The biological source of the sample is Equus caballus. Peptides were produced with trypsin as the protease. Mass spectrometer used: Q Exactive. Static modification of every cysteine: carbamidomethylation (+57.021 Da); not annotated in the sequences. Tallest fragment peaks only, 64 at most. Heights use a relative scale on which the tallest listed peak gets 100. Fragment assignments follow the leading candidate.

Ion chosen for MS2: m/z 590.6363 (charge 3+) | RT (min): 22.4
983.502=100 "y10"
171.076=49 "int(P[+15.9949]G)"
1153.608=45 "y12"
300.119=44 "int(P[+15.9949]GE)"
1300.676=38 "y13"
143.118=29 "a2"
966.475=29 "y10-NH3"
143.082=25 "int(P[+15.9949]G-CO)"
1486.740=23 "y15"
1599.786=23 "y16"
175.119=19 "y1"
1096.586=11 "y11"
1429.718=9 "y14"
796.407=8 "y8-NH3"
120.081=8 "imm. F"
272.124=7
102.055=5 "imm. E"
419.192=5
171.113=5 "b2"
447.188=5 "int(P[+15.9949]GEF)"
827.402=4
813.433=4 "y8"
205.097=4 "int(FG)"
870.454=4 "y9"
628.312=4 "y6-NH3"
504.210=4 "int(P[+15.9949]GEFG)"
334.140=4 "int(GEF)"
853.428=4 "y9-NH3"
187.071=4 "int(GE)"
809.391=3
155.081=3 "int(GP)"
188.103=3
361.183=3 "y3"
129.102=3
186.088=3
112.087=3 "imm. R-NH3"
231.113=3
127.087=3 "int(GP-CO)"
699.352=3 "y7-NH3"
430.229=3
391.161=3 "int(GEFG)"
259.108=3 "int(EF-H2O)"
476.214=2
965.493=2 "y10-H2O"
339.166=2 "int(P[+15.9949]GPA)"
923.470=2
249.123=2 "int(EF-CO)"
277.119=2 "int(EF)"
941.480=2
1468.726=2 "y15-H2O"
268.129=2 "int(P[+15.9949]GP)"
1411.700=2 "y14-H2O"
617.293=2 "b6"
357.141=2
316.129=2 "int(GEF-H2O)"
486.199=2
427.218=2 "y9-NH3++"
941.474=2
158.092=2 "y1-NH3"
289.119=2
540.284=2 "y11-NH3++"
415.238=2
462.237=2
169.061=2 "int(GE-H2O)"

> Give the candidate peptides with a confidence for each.
- GLP[+15.9949]GEFGLP[+15.9949]GPAGARGER: high

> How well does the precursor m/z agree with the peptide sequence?
Against the calculated m/z of 590.6358, the error is +0.8 ppm.

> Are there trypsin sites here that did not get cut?
No cut occurred after R15, so the count is 1.

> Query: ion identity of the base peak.
The peak at m/z 983.502 is the ion y10, which here means the last 10 residues (PGPAGARGER), charge 1+.